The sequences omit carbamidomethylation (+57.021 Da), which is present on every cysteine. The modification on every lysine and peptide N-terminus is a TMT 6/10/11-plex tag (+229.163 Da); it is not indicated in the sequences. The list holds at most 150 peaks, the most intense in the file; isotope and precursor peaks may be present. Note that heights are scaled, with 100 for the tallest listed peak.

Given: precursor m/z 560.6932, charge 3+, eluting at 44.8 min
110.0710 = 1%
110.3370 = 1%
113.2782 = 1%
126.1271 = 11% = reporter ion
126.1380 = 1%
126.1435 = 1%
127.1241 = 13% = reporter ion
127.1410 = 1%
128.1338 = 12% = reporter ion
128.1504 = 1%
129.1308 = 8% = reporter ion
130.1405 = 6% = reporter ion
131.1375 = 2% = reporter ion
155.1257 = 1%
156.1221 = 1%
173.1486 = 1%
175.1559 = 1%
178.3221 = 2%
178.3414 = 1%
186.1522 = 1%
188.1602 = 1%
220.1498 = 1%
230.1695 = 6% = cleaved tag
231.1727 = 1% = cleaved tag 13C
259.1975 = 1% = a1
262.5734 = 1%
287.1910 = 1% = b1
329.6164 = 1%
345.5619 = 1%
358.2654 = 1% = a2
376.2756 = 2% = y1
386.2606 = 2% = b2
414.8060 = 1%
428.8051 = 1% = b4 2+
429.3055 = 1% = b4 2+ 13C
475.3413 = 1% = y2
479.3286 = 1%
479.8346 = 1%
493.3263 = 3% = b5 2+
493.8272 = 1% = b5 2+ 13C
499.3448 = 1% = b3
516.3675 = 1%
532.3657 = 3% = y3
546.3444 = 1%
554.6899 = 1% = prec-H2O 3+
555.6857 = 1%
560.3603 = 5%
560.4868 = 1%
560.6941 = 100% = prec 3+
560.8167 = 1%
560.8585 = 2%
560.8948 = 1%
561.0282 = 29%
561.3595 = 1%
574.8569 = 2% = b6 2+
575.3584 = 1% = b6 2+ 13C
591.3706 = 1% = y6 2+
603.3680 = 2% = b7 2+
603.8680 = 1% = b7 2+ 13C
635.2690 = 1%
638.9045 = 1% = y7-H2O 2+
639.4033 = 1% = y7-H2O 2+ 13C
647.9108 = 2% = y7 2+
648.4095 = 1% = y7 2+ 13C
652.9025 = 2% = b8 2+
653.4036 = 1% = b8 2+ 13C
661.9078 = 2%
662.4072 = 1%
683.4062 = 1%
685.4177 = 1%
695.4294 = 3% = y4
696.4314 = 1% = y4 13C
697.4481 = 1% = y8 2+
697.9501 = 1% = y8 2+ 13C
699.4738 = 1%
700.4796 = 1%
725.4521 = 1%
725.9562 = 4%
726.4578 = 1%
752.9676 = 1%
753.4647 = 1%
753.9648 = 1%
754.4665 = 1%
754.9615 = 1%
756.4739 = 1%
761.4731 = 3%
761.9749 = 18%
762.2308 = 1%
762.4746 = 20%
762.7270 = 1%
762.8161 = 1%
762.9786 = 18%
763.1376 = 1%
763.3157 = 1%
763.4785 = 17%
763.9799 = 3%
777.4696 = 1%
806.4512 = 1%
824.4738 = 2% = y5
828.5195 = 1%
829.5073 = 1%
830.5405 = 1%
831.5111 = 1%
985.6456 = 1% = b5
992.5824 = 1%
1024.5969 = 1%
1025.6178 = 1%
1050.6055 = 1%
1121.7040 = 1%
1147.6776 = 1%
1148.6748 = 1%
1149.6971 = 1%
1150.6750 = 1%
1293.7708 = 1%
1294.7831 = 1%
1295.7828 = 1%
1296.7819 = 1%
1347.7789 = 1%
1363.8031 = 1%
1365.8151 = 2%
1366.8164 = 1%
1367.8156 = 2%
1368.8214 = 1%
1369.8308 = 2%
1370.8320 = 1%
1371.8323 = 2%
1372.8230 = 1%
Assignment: GVLKEYGVK
Confidence: 99%
Modified residues: only the fixed ones; Formula: C70[13C]12H137N14[15N]3O19; Calculated monoisotopic mass: 1679.0590 Da; Share of listed intensity explained: 55%; Cleavages seen: 8 of 8; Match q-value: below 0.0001; From protein: Carbamoyl-phosphate synthase [ammonia], mitochondrial (CPS1, P31327); Residues: 524-532; Neutral mass: 1679.058 Da; Residues the ladder does not order: none

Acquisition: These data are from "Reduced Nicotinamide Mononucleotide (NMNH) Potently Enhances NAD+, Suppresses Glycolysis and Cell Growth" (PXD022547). The sample under study is from Homo sapiens. The peptides come from proteins digested with trypsin. The spectra come from Orbitrap Fusion Lumos, and fragmentation was by HCD.